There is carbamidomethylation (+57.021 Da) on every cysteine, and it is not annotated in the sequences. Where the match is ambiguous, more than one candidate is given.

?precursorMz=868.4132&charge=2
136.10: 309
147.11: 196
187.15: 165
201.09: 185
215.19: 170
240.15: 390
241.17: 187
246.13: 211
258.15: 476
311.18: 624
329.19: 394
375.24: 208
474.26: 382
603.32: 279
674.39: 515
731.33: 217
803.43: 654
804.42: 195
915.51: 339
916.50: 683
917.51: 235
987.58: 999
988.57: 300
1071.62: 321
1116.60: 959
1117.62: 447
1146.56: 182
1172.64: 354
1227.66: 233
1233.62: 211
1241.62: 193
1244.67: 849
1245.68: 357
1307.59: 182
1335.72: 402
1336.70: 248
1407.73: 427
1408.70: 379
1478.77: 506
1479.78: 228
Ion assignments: 136.10 immonium Y, 240.15 b2-H2O, 246.13 y2, 258.15 b2, 311.18 b3-H2O, 329.19 b3, 375.24 y3, 474.26 y4, 603.32 y5 or b5-NH3, 674.39 y6, 731.33 b6-H2O, 803.43 y7, 804.42 y7 M+1, 915.51 b8-H2O, 916.50 y8, 917.51 y8 M+1, 987.58 y9, 988.57 y9 M+1, 1116.60 y10, 1117.62 y10 M+1, 1227.66 y11-NH3, 1244.67 y11, 1245.68 y11 M+1, 1407.73 y12, 1408.70 y12 M+1, 1478.77 y13, 1479.78 y13 M+1
Top hit: EQAYQEALEAEVEAR
Assignment confidence: very strong
Other candidates: none in contention
PTMs: none; Monoisotopic mass: 1734.8061 Da; Mass error: +3.3 ppm; Share of listed intensity explained: 80%; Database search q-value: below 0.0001; From protein: Trans-sialidase (Nmar_0559, A9A242); Organism: Nitrosopumilus maritimus; Precursor neutral mass: 1734.812 Da; Order taken from the database: E1-Q2, A10-E11, A14-R15

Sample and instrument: Derived from Nitrosopumilus maritimus SCM1. Protein digestion was performed with trypsin. Instrument used: Orbitrap Fusion. Fragments were measured at unit resolution, so match them within 0.5 m/z.